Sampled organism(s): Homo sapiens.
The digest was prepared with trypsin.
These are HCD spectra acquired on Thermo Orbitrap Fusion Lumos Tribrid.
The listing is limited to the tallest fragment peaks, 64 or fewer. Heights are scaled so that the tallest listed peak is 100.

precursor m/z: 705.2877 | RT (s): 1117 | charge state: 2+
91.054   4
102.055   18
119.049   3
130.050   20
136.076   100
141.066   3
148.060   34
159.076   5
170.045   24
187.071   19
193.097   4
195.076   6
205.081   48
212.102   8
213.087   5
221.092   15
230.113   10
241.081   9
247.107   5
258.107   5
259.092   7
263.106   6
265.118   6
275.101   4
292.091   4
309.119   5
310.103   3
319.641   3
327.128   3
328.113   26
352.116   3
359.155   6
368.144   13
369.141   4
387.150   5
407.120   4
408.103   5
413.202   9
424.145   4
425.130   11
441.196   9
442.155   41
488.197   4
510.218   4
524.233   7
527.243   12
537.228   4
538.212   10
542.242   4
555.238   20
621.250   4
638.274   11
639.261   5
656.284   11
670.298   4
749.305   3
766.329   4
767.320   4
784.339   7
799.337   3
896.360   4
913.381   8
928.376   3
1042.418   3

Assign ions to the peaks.
148.060: y1 +E
205.081: y2 +G
368.144: y3 +Y
212.102: b2 +NP
327.128: b3 +D
442.155: b4 +D
555.238: b5 +I
656.284: b6 +T
784.339: b7 +Q
913.381: b8 +E
1042.418: b9 +E
130.050: y1-H2O
187.071: y2-H2O
195.076: b2-NH3
309.119: b3-H2O
310.103: b3-NH3
424.145: b4-H2O
425.130: b4-NH3
537.228: b5-H2O
538.212: b5-NH3
638.274: b6-H2O
639.261: b6-NH3
766.329: b7-H2O
767.320: b7-NH3
896.360: b8-NH3
527.243: a5
193.097: internal YG-CO
213.087: internal PD
221.092: internal YG
230.113: internal TQ
241.081: internal EE-H2O
258.107: internal QE
259.092: internal EE
328.113: internal PDD
359.155: internal TQE
369.141: internal QEE-H2O
387.150: internal QEE
441.196: internal PDDI
488.197: internal TQEE
542.242: internal PDDIT
670.298: internal PDDITQ
102.055: E immonium
136.076: Y immonium

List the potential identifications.
#1 NPDDITQEEYGE (very strong, 99%)